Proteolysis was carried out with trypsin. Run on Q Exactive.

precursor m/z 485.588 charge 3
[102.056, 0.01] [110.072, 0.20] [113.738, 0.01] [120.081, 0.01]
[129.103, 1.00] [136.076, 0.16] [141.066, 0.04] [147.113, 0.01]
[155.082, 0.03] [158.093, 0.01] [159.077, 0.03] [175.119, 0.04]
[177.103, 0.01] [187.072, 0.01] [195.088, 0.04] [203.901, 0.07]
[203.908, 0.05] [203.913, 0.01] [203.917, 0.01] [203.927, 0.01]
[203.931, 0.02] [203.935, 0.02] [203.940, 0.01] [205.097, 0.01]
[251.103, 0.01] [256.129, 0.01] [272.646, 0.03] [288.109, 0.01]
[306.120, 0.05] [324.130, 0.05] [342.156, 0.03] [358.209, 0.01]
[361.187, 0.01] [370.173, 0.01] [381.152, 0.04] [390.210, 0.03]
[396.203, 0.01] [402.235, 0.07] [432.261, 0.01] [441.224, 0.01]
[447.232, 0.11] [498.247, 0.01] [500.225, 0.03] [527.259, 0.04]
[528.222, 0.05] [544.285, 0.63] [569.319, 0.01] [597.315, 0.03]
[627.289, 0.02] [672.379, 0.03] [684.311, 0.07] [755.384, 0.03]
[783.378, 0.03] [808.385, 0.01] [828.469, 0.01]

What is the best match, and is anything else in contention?
GEHGFVGVKPGTNR (0.99)

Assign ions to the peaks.
| m/z | ion |
|---|---|
| 102.056 | immonium E |
| 110.072 | immonium H |
| 120.081 | immonium F |
| 155.082 | internal-PG |
| 158.093 | y(1)-NH3 |
| 159.077 | a(2) |
| 175.119 | y(1) |
| 177.103 | internal-GF-CO |
| 187.072 | b(2) |
| 195.088 | internal-HG |
| 205.097 | internal-GF |
| 256.129 | internal-PGT |
| 272.646 | y(5)^2 |
| 306.120 | b(3)-H2O |
| 324.130 | b(3) |
| 342.156 | internal-HGF |
| 361.187 | internal-GFVG |
| 370.173 | internal-PGTN |
| 381.152 | b(4) |
| 390.210 | y(3) |
| 441.224 | internal-HGFV |
| 447.232 | y(4) |
| 500.225 | a(5) |
| 527.259 | y(5)-NH3 |
| 528.222 | b(5) |
| 544.285 | y(5) |
| 627.289 | b(6) |
| 672.379 | y(6) |
| 684.311 | b(7) |
| 755.384 | a(8) |
| 783.378 | b(8) |
| 828.469 | y(8) |

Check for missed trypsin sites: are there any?
It has none.